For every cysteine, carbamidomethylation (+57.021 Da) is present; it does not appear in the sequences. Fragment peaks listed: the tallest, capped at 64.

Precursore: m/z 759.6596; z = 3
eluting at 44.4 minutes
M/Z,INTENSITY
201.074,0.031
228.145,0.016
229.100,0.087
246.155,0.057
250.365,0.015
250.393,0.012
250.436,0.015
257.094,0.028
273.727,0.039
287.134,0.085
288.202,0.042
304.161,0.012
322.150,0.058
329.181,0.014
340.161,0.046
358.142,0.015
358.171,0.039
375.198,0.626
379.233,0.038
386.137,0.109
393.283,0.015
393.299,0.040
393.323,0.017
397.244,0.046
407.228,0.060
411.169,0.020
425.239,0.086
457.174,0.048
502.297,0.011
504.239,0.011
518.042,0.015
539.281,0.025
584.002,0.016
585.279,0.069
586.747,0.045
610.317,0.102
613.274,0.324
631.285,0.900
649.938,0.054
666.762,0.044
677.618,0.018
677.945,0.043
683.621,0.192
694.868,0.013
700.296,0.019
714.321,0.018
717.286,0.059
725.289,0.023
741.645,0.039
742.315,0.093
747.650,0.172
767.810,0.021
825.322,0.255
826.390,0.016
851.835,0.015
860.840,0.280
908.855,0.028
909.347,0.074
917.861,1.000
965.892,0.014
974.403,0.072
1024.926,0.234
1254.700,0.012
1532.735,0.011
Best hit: EVTINADTTCGNDWVCEHR, probability 98%
Modifications: only the fixed ones
Molecular formula: C92H141N29O35S2
Theoretical neutral mass: 2275.9586 Da
Precursor mass error: -0.7 ppm
Intensity explained: 43%
Backbone bonds with an ion: 9 of 18
Precursor neutral mass: 2275.957 Da
Interpreted peaks: 586.747 is y9(2+), 666.762 is y10(2+), 717.286 is y11(2+), 767.810 is y12(2+), 825.322 is y13(2+), 860.840 is y14(2+), 917.861 is y15(2+), 974.403 is y16(2+), 649.938 is y16(3+), 1024.926 is y17(2+), 683.621 is y17(3+), 851.835 is y14-H2O(2+), 908.855 is y15-H2O(2+), 909.347 is y15-NH3(2+), 965.892 is y16-NH3(2+), 425.239 is b4-H2O, 539.281 is b5-H2O, 610.317 is b6-H2O, 826.390 is b8-H2O, 329.181 is int TIN

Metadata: In terms of species, the sample is from Mus musculus. The sample: genotype: humanized sickle cell disease (Townes); material: urinary exosomes. Proteolysis: trypsin. Peptides were fragmented with CID and the spectra were recorded on LTQ Orbitrap.